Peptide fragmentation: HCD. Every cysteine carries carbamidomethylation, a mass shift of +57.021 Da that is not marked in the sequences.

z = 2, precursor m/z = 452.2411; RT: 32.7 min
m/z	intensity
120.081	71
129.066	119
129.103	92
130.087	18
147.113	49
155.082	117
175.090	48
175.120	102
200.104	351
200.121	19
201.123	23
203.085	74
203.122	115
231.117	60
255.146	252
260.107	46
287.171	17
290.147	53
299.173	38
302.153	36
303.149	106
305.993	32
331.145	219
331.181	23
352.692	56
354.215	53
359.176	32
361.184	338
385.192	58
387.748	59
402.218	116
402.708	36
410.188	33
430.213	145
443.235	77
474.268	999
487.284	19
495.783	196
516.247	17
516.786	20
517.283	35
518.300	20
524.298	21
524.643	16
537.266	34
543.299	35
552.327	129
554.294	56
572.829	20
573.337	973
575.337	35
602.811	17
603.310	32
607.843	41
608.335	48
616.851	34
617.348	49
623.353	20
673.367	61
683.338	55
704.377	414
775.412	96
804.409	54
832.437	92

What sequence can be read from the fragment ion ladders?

Since the precursor at m/z 452.2411 has charge 2+, its neutral mass is 902.468 Da.

y fragments, read from the C-terminus, starting with one water and one proton (19.018):
y1 175.120: +156.102 = R
y2 290.147: +115.027 = D
y3 361.184: +71.037 = A
y4 474.268: +113.084 = L/I
y5 573.337: +99.069 = V
y6 704.377: +131.040 = M
y7 775.412: +71.035 = A
y8 832.437: +57.025 = G
What remains between the final y ion and the whole peptide (MH+)? 71.04 = A

Start at 1.007 (a proton) and follow the b series from the N-terminus:
b? 129.066: +128.059 = possibly Q, or A + G
b? 200.104: +71.038 = A
b? 331.145: +131.041 = M
b? 430.213: +99.068 = V
b? 543.299: +113.086 = L/I
What remains between the final b ion and the whole peptide (MH+, less water)? 342.17 = possibly R + W

Assigned peptide AGAMVLADR, theoretical mass 902.464 Da. The masses do not tell L from I, so that choice is not read from the ladders.

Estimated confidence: 99%
Fragment assignments: 129.066 b2+ | 175.090 internal-AM-CO | 175.120 y1+ | 200.104 b3+ | 203.085 internal-AM | 203.122 internal-MV-CO | 231.117 internal-MV | 260.107 internal-GAM | 287.171 y5++ | 290.147 y2+ | 302.153 internal-AMV | 303.149 a4+ | 331.145 b4+ | 352.692 y6++ | 359.176 internal-GAMV | 361.184 y3+ | 402.218 a5+ | 430.213 b5+ | 443.235 precursor-H2O++ | 474.268 y4+ | 543.299 b6+ | 573.337 y5+ | 704.377 y6+ | 775.412 y7+ | 832.437 y8+